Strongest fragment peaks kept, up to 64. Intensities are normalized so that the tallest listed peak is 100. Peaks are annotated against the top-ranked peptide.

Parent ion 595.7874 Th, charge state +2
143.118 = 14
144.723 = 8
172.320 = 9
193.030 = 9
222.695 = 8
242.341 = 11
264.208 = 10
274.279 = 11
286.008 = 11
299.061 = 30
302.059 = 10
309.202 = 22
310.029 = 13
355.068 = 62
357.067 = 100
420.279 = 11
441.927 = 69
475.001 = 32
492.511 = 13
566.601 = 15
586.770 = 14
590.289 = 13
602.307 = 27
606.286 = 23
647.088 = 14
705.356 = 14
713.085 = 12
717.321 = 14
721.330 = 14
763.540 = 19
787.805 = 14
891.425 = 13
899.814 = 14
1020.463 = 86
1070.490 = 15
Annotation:
y5: 606.286
y6: 705.356
y8: 891.425
y9: 1020.463
a2: 143.118
Proposed sequence: VAEDAVSGWEK
Match confidence: fairly confident
Also possible: none
Mods: none
Elemental formula: C52H79N13O19
Calculated mass: 1189.5615 Da
Precursor mass error: -1.1 ppm
Matched intensity: 19%
Cleavages seen: 4 of 10
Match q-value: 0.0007
Measured neutral mass: 1189.560 Da
Order not fixed by the main ion series: V1-A2, D4-A5, S7-K11

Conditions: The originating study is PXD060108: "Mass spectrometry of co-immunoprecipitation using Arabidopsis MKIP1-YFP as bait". The sample comes from Arabidopsis thaliana. Recorded for this sample: strain: Col-0; extract: anti-YFP co-immunoprecipitate. The peptides result from digestion with trypsin. For these measurements the instrument was Q Exactive. The peak lists were processed by MaxQuant, which moves fragments of known charge to their 1+ m/z.